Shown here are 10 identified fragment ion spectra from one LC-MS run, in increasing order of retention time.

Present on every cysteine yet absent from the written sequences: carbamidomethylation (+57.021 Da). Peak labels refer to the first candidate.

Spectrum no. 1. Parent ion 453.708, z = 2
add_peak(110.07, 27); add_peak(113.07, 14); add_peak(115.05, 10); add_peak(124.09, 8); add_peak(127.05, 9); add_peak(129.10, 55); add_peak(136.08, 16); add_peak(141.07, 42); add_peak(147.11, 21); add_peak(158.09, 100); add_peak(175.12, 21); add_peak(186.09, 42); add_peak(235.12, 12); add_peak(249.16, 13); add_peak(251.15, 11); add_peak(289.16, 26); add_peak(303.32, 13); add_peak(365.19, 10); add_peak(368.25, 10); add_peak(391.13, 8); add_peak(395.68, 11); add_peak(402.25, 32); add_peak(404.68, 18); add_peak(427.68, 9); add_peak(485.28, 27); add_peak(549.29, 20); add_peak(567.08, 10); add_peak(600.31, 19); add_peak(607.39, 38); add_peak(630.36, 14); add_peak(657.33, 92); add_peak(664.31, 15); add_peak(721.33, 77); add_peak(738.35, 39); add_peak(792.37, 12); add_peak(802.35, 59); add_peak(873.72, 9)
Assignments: 175.12 [y1], 289.16 [y2], 402.25 [y3], 549.29 [y4], 664.31 [y5], 721.33 [y6], 792.37 [y7], 186.09 [b2], 485.28 [y4-64], 600.31 [y5-64], 657.33 [y6-64], 158.09 [a2]
Call: NAGDM(ox)INR
Assignment confidence: 99%
Other possibilities: none
Calculated mass: 905.4025 Da
Residues the ladder does not order: none

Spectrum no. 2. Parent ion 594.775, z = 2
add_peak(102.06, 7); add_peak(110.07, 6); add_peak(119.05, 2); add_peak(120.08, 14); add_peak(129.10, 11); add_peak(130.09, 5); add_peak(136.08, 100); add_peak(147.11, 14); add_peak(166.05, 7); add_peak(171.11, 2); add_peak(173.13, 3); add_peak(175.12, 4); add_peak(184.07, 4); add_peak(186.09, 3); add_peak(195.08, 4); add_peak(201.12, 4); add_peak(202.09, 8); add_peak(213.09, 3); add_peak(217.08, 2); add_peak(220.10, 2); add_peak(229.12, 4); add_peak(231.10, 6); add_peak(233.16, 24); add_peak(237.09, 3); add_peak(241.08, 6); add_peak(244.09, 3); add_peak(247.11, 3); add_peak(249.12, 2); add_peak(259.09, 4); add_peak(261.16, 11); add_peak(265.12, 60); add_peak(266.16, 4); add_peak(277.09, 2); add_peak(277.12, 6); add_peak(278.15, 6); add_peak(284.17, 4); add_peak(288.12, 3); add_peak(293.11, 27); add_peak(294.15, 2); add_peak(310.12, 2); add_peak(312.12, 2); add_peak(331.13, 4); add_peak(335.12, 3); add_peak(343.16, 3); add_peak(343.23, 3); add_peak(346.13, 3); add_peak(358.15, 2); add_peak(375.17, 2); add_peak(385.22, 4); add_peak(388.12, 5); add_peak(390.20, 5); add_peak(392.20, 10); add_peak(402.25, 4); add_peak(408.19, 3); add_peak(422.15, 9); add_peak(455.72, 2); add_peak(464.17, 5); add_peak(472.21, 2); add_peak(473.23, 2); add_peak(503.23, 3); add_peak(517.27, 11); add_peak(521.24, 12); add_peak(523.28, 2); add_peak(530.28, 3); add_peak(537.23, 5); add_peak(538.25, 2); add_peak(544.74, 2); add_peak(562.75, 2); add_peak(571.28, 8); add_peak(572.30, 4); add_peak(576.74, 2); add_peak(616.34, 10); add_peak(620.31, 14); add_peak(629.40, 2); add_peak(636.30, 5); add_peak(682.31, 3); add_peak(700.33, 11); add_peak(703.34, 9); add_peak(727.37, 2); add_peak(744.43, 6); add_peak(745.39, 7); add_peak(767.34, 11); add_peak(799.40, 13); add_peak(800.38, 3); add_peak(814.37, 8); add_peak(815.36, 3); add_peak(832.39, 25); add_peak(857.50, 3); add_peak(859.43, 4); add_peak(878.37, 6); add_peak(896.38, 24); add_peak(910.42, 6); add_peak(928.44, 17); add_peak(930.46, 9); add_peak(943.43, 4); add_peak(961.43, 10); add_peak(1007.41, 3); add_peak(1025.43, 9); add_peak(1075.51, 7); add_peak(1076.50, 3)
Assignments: 175.12 [y1], 402.25 [y3], 517.27 [y4], 616.34 [y5], 745.39 [y6], 859.43 [y7], 930.46 [y8], 259.09 [b2], 385.22 [y3-17], 727.37 [y6-18], 241.08 [b2-18], 312.12 [b3-18], 102.06 [a1], 231.10 [a2]
Call: EEANEVDNLR
Assignment confidence: 90%
Other possibilities: none
Calculated mass: 1187.5418 Da
Residues the ladder does not order: N8-L9

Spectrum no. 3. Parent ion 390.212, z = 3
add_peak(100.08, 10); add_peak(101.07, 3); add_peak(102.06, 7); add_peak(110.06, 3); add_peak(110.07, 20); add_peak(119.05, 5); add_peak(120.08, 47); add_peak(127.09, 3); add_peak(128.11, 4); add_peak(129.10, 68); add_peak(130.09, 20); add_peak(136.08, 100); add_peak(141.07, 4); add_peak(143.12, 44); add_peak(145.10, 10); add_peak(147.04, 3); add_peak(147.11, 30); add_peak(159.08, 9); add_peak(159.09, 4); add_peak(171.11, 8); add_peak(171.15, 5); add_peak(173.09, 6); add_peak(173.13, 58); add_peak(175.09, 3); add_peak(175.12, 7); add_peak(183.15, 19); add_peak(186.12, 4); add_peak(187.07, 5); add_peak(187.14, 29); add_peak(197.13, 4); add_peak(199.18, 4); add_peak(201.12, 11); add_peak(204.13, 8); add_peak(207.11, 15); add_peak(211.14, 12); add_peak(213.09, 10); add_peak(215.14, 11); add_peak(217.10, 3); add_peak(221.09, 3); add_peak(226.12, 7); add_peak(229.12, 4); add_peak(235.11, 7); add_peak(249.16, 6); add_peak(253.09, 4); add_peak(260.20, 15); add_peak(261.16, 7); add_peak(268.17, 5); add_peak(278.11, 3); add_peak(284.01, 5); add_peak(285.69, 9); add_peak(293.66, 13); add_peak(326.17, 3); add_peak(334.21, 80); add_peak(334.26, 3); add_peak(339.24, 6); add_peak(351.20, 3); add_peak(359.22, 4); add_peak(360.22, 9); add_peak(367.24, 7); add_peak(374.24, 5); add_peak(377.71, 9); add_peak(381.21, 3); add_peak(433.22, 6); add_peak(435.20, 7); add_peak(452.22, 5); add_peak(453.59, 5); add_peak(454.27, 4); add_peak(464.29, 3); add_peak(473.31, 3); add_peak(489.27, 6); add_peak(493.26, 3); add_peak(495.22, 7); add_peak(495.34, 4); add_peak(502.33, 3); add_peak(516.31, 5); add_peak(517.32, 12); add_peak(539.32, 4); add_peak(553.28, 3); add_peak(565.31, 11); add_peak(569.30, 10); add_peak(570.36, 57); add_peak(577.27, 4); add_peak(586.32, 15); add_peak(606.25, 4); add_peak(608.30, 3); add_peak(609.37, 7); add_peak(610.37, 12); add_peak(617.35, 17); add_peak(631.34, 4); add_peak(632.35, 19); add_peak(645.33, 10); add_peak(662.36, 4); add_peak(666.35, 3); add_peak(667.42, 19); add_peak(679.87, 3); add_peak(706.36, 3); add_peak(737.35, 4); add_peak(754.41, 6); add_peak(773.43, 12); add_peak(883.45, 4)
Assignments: 147.11 [y1], 260.20 [y2], 502.33 [y4], 617.35 [y5], 754.41 [y6], 377.71 [y6(2+)], 883.45 [y7], 173.09 [b2], 129.10 [y1-18], 130.09 [y1-17], 433.22 [y7-18(2+)], 268.17 [b3-18], 145.10 [a2], 102.06 [immonium E], 110.07 [immonium H]
Call: ATLEHDLEIK
Assignment confidence: 90%
Other possibilities: none
Calculated mass: 1167.6136 Da
Residues the ladder does not order: A1-T2, L7-E8
Likely also present: IPPIGVGK [z=2] - 204.13 [y2], 211.14 [b2], 360.22 [y4], 473.31 [y5], 570.36 [y6], 667.42 [y7]

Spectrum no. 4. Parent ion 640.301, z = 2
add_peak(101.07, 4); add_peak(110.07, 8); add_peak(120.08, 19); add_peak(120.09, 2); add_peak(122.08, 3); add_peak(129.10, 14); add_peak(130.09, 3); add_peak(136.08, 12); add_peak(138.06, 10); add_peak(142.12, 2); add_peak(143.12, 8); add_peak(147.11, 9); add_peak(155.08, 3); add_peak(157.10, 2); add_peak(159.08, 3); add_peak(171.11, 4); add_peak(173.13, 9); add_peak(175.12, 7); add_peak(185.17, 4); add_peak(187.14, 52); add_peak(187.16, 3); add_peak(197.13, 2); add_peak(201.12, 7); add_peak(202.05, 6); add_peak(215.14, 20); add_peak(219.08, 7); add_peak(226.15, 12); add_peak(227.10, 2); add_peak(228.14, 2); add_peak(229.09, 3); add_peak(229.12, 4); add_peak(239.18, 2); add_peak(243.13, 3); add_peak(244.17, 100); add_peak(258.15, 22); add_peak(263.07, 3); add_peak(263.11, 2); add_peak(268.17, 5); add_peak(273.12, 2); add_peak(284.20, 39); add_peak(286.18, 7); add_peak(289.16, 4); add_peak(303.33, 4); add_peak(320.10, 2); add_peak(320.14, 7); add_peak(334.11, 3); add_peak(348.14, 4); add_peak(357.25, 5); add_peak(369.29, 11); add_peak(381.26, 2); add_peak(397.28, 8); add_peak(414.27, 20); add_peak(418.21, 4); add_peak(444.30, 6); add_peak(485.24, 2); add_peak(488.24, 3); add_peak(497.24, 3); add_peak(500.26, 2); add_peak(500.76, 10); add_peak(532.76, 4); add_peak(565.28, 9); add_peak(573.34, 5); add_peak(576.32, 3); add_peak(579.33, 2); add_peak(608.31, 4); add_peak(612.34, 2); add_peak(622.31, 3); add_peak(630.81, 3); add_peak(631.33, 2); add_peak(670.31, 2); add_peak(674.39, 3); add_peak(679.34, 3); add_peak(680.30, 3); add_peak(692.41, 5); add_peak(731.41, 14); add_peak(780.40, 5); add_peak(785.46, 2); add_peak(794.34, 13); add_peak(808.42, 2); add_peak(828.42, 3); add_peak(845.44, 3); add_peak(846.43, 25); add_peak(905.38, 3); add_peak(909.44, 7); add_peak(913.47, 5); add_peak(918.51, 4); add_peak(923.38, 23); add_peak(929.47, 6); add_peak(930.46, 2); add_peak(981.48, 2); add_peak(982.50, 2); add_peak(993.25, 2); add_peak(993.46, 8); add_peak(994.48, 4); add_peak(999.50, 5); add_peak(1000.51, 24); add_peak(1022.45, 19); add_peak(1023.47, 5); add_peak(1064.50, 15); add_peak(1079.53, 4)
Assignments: 175.12 [y1], 289.16 [y2], 418.21 [y3], 565.28 [y4], 680.30 [y5], 794.34 [y6], 923.38 [y7], 1022.45 [y8], 258.15 [b3], 905.38 [y7-18], 120.08 [immonium F]
Call: SGIVENDFENR
Assignment confidence: 99%
Other possibilities: none
Calculated mass: 1278.5840 Da
Residues the ladder does not order: S1-I3

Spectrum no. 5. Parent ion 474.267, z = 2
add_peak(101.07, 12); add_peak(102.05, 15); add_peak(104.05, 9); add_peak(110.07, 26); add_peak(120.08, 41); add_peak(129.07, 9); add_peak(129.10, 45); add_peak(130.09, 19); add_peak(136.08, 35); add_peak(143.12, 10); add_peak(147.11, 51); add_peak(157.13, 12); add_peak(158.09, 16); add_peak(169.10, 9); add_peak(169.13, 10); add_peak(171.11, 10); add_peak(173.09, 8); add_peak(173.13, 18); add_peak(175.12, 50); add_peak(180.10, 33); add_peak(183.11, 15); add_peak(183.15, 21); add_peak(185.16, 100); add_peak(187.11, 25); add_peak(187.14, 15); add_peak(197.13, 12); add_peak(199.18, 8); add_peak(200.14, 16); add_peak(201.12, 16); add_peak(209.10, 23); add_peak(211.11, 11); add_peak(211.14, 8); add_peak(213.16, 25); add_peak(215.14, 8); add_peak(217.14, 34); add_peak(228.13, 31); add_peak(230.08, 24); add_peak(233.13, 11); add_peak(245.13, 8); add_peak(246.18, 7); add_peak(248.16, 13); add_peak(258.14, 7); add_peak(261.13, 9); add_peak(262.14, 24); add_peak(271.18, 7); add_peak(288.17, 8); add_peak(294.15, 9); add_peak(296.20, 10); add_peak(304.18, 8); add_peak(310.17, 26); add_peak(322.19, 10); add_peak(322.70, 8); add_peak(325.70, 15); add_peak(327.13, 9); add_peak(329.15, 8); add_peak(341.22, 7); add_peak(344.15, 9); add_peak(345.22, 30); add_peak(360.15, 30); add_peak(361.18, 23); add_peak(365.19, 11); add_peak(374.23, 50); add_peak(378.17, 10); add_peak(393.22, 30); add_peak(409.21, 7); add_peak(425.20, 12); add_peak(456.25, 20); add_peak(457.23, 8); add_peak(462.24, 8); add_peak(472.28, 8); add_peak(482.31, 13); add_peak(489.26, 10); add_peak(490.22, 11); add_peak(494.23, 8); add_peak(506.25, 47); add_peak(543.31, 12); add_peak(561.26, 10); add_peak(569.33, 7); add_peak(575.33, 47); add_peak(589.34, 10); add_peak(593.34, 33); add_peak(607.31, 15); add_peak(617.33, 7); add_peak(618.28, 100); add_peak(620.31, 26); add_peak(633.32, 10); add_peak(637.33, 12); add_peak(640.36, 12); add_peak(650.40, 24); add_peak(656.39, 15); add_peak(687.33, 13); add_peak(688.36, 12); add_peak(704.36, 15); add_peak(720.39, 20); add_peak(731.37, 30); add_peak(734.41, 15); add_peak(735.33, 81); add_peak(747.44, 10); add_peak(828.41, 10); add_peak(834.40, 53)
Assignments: 147.11 [y1], 294.15 [y2], 365.19 [y3], 494.23 [y4], 607.31 [y5], 720.39 [y6], 228.13 [b2], 341.22 [b3], 129.10 [y1-18], 130.09 [y1-17], 543.31 [y5-64], 409.21 [y7-17(2+)], 211.11 [b2-17], 200.14 [a2], 102.05 [immonium E], 104.05 [immonium M]
Call: LNLLEAM(ox)K
Assignment confidence: 90%
Other possibilities: none
Calculated mass: 946.5158 Da
Residues the ladder does not order: L1-N2

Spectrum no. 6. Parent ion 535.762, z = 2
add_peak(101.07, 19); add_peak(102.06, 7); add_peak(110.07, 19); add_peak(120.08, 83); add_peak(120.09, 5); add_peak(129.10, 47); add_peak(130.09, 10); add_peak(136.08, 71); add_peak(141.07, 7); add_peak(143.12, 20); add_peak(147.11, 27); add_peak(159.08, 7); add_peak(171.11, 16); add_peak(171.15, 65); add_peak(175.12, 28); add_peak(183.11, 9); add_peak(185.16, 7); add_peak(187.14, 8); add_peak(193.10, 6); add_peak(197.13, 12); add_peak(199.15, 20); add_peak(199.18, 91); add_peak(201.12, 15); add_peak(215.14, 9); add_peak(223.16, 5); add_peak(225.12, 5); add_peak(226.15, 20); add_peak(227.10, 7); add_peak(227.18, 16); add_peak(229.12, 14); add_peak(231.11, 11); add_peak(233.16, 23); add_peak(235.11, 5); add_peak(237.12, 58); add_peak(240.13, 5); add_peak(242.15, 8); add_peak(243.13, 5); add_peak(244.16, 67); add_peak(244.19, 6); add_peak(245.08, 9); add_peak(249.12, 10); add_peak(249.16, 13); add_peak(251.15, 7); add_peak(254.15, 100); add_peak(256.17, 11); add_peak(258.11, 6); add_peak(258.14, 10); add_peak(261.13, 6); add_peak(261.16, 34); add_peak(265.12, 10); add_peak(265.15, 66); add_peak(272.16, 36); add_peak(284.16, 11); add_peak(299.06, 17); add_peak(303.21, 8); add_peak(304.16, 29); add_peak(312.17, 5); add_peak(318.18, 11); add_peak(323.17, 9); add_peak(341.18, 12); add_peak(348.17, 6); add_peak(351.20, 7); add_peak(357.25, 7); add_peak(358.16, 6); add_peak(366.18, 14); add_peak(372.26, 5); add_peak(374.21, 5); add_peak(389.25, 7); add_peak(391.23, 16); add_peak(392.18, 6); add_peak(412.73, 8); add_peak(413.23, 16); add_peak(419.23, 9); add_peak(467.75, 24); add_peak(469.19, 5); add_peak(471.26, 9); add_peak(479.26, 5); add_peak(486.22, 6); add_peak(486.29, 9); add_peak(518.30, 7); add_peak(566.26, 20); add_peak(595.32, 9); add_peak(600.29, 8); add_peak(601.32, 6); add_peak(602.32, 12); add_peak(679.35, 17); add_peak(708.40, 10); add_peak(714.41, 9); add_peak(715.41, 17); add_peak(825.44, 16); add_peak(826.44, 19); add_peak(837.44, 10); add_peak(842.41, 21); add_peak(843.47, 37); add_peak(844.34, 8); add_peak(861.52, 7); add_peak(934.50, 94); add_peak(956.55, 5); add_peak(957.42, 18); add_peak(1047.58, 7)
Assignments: 175.12 [y1], 304.16 [y2], 566.26 [y4], 679.35 [y5], 842.41 [y6], 957.42 [y7], 229.12 [b2], 392.18 [b3], 201.12 [a2], 102.06 [immonium E], 120.08 [immonium F], 136.08 [immonium Y]
Call: LDYLFDER
Assignment confidence: 99%
Other possibilities: none
Calculated mass: 1069.5080 Da
Residues the ladder does not order: F5-D6

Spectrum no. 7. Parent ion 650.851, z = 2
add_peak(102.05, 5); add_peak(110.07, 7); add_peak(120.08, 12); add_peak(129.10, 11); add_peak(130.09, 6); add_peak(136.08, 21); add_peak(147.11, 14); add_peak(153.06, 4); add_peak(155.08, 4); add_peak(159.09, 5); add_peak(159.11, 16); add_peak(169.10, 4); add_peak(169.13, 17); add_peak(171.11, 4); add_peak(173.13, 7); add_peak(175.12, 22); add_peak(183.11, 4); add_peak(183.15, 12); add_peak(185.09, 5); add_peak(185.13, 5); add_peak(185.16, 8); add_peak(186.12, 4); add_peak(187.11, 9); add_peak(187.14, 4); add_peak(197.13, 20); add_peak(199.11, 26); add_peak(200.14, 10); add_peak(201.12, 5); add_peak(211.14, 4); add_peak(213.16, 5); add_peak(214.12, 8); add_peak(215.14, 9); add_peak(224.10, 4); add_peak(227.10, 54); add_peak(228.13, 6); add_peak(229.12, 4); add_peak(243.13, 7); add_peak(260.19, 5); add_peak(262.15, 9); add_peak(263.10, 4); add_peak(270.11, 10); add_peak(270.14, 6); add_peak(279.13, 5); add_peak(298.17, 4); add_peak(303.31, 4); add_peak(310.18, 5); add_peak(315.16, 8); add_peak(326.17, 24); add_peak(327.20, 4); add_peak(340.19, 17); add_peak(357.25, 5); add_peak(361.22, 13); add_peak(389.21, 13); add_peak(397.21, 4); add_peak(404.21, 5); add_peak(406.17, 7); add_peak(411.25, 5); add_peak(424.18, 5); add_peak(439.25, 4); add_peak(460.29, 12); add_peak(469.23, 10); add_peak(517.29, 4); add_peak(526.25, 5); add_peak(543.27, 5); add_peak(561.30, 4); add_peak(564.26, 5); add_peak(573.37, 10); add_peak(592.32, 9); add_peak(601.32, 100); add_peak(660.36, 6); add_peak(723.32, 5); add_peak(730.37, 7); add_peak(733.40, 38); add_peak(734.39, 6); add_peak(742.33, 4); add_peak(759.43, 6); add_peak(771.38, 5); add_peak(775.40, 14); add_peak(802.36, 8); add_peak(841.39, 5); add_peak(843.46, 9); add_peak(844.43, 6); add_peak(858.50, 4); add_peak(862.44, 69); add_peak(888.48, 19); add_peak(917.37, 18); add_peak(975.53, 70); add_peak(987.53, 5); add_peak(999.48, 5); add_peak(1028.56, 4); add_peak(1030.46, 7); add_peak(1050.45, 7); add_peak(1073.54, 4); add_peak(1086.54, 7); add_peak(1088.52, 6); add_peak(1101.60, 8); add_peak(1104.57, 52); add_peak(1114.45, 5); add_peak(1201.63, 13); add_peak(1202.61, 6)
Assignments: 175.12 [y1], 262.15 [y2], 361.22 [y3], 460.29 [y4], 573.37 [y5], 733.40 [y6], 862.44 [y7], 975.53 [y8], 1104.57 [y9], 1201.63 [y10], 601.32 [y10(2+)], 197.13 [b2], 326.17 [b3], 439.25 [b4], 844.43 [y7-18], 592.32 [y10-18(2+)], 169.13 [a2], 298.17 [a3], 159.11 [int. VS-28], 169.10 [int. VS-18], 185.16 [int. LV-28], 187.11 [int. VS], 199.11 [int. PE-28], 213.16 [int. LV], 215.14 [int. EI-28], 227.10 [int. PE], 243.13 [int. EI], 340.19 [int. PEI], 469.23 [int. PEIE], 102.05 [immonium E]
Call: VPEIECLVVSR
Assignment confidence: 99%
Other possibilities: none
Calculated mass: 1299.6857 Da
Residues the ladder does not order: none
Likely also present: VTNVLDVVTEGR [z=2] - 201.12 [b2], 315.16 [b3], 561.30 [y5], 775.40 [y7], 888.48 [y8], 1101.60 [y10]

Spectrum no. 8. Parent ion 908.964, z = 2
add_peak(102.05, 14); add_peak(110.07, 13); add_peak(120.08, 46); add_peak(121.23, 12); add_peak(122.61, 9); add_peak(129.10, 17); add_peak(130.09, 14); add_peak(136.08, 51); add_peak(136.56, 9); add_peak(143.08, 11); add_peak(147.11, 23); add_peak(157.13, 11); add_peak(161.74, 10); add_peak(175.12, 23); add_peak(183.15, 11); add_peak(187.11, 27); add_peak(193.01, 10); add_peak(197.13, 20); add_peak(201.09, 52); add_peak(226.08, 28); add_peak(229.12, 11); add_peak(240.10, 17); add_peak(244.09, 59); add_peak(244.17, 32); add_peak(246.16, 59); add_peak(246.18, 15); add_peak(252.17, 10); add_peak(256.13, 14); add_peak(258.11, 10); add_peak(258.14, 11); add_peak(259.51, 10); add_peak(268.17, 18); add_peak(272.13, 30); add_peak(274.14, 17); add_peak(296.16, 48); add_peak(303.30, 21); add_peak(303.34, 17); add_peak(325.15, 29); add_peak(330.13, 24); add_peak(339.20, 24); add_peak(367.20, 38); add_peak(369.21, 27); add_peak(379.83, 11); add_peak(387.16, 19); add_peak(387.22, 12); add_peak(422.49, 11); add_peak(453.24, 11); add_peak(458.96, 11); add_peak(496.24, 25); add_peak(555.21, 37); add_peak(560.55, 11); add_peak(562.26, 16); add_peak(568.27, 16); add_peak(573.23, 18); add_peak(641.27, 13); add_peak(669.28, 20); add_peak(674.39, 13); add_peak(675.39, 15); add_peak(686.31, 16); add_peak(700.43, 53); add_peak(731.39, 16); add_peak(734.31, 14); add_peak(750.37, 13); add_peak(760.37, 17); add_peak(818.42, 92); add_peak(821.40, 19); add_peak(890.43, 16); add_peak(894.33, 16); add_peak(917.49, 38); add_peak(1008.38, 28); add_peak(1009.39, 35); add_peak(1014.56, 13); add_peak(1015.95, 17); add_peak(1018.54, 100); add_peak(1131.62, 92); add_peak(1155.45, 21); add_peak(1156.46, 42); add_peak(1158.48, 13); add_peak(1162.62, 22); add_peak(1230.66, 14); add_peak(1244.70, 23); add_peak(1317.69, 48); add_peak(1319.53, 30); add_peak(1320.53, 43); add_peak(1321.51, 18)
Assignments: 147.11 [y1], 246.18 [y2], 731.39 [y6], 818.42 [y7], 917.49 [y8], 1018.54 [y9], 1131.62 [y10], 1244.70 [y11], 244.09 [b2], 686.31 [b6], 129.10 [y1-18], 130.09 [y1-17], 226.08 [b2-18], 325.15 [b3-18], 555.21 [b5-18], 669.28 [b6-17], 102.05 [a1], 330.13 [int. VDD]
Call: ENVDDILTVSDQELVK
Assignment confidence: 99%
Other possibilities: none
Calculated mass: 1815.9102 Da
Residues the ladder does not order: E1-N2, V3-D5, D11-L14
Likely also present: SVSLLSSESNIPTLIEK [z=2] - 187.11 [b2], 274.14 [b3], 387.22 [b4], 1230.66 [y11], 1317.69 [y12]

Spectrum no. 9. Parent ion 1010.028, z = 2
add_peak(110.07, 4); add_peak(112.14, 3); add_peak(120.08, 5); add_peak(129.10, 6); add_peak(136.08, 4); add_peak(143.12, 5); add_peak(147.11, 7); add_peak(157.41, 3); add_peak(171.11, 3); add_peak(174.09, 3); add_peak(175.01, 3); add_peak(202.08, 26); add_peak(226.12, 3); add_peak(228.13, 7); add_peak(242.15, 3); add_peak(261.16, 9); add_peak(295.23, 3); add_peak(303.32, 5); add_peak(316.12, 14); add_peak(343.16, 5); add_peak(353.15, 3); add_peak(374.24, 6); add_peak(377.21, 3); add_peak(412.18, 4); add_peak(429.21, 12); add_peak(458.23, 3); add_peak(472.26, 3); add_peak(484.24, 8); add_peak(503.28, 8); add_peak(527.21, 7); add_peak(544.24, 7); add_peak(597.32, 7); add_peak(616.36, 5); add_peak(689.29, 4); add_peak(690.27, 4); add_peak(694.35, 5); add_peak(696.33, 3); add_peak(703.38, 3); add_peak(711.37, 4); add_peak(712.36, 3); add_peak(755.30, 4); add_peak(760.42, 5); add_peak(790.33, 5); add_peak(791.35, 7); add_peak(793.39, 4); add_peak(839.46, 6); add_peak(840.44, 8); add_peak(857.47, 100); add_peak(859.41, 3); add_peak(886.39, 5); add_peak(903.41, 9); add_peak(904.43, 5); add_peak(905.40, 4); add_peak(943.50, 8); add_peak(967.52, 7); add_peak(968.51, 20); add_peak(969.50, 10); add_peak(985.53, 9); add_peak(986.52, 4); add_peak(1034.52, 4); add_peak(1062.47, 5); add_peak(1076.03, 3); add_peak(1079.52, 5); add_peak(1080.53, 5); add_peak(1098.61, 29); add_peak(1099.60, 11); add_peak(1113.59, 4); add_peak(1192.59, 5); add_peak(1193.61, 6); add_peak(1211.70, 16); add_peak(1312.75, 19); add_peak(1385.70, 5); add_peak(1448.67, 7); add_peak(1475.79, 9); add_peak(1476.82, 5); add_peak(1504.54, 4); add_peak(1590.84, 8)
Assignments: 147.11 [y1], 261.16 [y2], 374.24 [y3], 503.28 [y4], 616.36 [y5], 760.42 [y7], 857.47 [y8], 985.53 [y9], 1098.61 [y10], 1211.70 [y11], 1312.75 [y12], 1475.79 [y13], 1590.84 [y14], 202.08 [b2], 316.12 [b3], 429.21 [b4], 544.24 [b5], 1034.52 [b9], 129.10 [y1-18], 839.46 [y8-18], 840.44 [y8-17], 967.52 [y9-18], 968.51 [y9-17], 412.18 [b4-17], 527.21 [b5-17], 689.29 [b6-18], 690.27 [b6-17], 790.33 [b7-18], 903.41 [b8-18], 174.09 [a2], 226.12 [int. QP], 228.13 [int. NL], 242.15 [int. LQ], 343.16 [int. NLD], 484.24 [int. PGSLE], 597.32 [int. PGSLEL], 136.08 [immonium Y]
Call: NSNLDYTILQPGSLELNK
Assignment confidence: 99%
Other possibilities: none
Calculated mass: 2018.0320 Da
Residues the ladder does not order: N1-S2, G12-S13

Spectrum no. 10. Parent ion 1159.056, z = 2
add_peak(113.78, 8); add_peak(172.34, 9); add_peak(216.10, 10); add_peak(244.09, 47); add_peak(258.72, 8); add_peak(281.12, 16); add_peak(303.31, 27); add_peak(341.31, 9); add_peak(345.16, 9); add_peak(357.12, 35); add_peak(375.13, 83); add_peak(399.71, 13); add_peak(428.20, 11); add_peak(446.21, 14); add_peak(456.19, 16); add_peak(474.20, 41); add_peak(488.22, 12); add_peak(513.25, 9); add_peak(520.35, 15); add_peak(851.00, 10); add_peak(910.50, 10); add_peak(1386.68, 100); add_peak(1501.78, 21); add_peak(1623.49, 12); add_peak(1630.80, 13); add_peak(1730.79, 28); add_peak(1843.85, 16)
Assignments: 520.35 [y4], 1386.68 [y11], 1730.79 [y14], 244.09 [b2], 375.13 [b3], 474.20 [b4], 357.12 [b3-18], 456.19 [b4-18], 216.10 [a2], 446.21 [a4], 345.16 [int. NMV]
Call: ENMVITNEPGCYFNQFLIK
Assignment confidence: 90%
Other possibilities: none
Calculated mass: 2316.0919 Da
Residues the ladder does not order: E1-N2, T6-E8, P9-Q15, F16-K19

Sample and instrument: The digesting enzyme was trypsin. Precursors were fragmented using HCD.